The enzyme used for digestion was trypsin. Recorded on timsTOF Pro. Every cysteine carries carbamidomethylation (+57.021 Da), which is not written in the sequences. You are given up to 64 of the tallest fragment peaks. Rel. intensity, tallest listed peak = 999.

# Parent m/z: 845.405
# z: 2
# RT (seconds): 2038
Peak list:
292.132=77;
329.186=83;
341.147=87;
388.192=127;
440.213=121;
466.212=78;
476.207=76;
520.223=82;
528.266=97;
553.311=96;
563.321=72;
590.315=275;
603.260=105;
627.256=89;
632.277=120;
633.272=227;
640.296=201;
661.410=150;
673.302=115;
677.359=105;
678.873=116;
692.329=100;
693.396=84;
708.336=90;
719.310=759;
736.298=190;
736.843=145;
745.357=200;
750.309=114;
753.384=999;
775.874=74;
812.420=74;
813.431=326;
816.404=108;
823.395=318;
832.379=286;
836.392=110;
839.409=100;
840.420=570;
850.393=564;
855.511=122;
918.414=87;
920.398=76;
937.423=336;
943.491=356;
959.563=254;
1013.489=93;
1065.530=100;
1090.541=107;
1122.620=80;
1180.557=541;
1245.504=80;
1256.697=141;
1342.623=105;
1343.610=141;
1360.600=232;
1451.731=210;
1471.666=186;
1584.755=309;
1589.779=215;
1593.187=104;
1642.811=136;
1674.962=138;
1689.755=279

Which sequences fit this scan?
LLAEYYSPQDYQLS
ID confidence: 0.99

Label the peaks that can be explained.
850.393 y7+, 937.423 y8+, 590.315 b5+, 753.384 b6+, 840.420 b7+, 1065.530 b9+, 1180.557 b10+, 1343.610 b11+, 1471.666 b12+, 1584.755 b13+, 329.186 y3-H2O+, 832.379 y7-H2O+, 920.398 y8-NH3+, 812.420 a7+, 836.392 parent-H2O++, 341.147 internal PQD

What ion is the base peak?
The annotation at m/z 753.384 is b6+, which stands for the first 6 residues (LLAEYY), charge 1+.

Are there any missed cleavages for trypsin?
It has none.

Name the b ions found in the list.
b5, b6, b7, b9, b10, b11, b12 and b13.

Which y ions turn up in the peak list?
y7 and y8.